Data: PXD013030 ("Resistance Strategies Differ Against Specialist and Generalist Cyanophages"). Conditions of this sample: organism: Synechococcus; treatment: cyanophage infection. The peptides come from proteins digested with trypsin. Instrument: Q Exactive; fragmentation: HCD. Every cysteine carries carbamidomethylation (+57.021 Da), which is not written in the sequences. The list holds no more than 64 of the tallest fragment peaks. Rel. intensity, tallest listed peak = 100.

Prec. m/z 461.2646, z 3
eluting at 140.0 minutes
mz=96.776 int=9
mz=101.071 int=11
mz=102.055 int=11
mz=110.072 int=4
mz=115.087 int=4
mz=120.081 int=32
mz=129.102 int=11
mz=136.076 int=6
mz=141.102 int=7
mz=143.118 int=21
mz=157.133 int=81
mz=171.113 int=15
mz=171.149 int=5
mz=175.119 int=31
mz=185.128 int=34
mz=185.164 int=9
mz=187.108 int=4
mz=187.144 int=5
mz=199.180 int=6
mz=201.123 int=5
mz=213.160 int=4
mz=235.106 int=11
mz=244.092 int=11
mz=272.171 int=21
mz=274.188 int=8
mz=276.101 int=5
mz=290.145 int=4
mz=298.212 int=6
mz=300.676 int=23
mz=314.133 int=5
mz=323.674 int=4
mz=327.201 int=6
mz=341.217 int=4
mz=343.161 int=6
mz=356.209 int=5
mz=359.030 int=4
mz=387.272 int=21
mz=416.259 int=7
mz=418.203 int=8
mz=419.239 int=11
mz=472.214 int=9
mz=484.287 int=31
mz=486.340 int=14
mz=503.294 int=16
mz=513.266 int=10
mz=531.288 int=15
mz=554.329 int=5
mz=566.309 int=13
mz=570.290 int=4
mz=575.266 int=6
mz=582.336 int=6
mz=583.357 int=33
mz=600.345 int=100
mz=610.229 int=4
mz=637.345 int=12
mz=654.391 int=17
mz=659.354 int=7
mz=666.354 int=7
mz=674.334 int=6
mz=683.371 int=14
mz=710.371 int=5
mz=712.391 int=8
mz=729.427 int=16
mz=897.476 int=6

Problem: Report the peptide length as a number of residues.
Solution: 14 amino acid residues.

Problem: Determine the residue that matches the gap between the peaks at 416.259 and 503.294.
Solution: Subtraction gives 87.035, which matches the residue mass of serine (S) (87.032).

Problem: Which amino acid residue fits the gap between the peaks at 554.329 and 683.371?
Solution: Observed 129.042, residue mass 129.043, matched to glutamate (E).

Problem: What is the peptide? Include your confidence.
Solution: VAVGINEVPSGLAR 0.99

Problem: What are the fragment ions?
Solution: immonium E at 102.055, a2 at 143.118, b2 at 171.113, y1 at 175.119, y6^2 at 300.676, b4 at 327.201, internal AVGI at 341.217, internal NEV at 343.161, y4 at 416.259, y5 at 503.294, b6 at 554.329, y6-H2O at 582.336, y6 at 600.345, b7 at 683.371

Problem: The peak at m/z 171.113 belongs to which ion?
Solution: Assignment for m/z 171.113: b2, i.e. the first 2 residues (VA), charge 1+.